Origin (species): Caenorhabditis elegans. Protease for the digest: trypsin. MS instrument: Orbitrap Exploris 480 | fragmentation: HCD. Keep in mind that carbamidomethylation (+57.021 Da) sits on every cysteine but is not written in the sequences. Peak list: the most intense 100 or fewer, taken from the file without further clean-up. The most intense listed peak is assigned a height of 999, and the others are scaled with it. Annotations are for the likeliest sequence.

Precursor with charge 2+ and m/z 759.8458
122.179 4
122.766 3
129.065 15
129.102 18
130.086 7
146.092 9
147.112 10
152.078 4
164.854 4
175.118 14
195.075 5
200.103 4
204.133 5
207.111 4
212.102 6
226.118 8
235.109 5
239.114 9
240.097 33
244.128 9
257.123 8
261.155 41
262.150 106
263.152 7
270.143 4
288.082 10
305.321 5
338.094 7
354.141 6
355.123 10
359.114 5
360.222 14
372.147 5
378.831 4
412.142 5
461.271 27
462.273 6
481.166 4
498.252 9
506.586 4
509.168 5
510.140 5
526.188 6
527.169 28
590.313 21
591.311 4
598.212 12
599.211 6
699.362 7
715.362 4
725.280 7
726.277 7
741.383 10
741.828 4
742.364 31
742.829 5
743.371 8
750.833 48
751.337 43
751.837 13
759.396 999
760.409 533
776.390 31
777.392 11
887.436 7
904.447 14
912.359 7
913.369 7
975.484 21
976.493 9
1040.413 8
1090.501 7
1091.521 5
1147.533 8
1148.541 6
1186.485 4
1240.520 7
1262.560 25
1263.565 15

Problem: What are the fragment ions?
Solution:
y1 +K 147.112
y2 +N 261.155
y3 +V 360.222
y4 +T 461.271
y5 +E 590.313
y6 +W 776.390
y7 +Q 904.447
y8 +A 975.484
y9 +D 1090.501
y10 +G 1147.533
y11 +D 1262.560
b2 +QQ 257.123
b3 +D 372.147
y1-H2O 129.102
y1-NH3 130.086
y2-NH3 244.128
b2-H2O 239.114
b2-NH3 240.097
b3-H2O 354.141
b3-NH3 355.123
b4-NH3 412.142
b5-H2O 526.188
b5-NH3 527.169
b6-NH3 598.212
b7-H2O 725.280
b11-H2O 1240.520
p-H2O++ 750.833
int. AQ 200.103
int. DGD 288.082
y4 isotope 462.273
y5 isotope 591.311
b6-NH3 isotope 599.211
p-H2O++ isotope 751.337
p-H2O++ 2nd isotope 751.837
y6 isotope 777.392
y8 isotope 976.493
y10 isotope 1148.541
y11 isotope 1263.565

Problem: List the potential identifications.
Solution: QQDGDAQWETVNK (prob. 99%)

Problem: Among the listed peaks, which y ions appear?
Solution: y1, y2, y3, y4, y5, y6, y7, y8, y9, y10 and y11.

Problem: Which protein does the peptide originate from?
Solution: Clathrin light chain (clic-1, P90961), residues 186 to 198.